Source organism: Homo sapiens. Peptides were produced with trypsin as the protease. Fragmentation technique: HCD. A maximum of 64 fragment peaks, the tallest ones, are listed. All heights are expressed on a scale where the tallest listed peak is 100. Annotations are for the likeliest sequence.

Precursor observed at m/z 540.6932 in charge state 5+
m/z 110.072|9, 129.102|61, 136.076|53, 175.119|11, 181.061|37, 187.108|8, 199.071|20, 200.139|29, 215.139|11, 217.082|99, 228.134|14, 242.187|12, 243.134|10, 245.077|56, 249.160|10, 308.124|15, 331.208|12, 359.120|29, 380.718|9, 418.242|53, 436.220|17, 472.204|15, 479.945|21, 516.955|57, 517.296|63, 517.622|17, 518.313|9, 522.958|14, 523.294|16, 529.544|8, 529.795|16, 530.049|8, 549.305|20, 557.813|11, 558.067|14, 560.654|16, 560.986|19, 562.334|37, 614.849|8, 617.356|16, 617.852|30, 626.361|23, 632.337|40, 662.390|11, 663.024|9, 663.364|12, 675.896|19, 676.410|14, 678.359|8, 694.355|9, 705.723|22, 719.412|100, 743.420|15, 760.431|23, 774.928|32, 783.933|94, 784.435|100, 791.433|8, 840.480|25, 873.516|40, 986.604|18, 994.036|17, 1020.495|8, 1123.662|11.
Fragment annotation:
mz,ion
110.072,H immonium
136.076,Y immonium
175.119,y1
187.108,internal SV
200.139,internal NL-CO
215.139,internal IE-CO
217.082,a2
228.134,internal NL
242.187,internal LK
243.134,internal IE
245.077,b2
308.124,internal SGY
331.208,y3
359.120,b3
380.718,y7(2+)
418.242,y4
436.220,internal KSGY
472.204,b4
479.945,y13(3+)
522.958,y14(3+)
523.294,y14(3+) M+1
560.654,y15(3+)
560.986,y15(3+) M+1
562.334,y10(2+)
617.356,y11-H2O(2+)
617.852,y11-NH3(2+)
626.361,y11(2+)
632.337,y6
663.024,y18(3+)
663.364,y18(3+) M+1
675.896,y12(2+)
705.723,y19(3+)
719.412,y13(2+)
743.420,y20(3+)
760.431,y7
774.928,y14-H2O(2+)
783.933,y14(2+)
784.435,y14(2+) M+1
840.480,y15(2+)
873.516,y8
986.604,y9
994.036,y18(2+)
1020.495,b9
1123.662,y10
Assignment: DENLLKSGYIESVQHILKDVSGVR (confidence 99%)
Formula: C118H195N33O39
Theoretical neutral mass: 2698.4290 Da
Precursor mass error: +0.2 ppm
Matched intensity: 75%
Bonds covered: 18 of 23
Source protein: Mitochondrial genome maintenance exonuclease 1 (MGME1, Q9BQP7)
Position in protein: 197-220
Protein's organism: Homo sapiens
Neutral mass: 2698.430 Da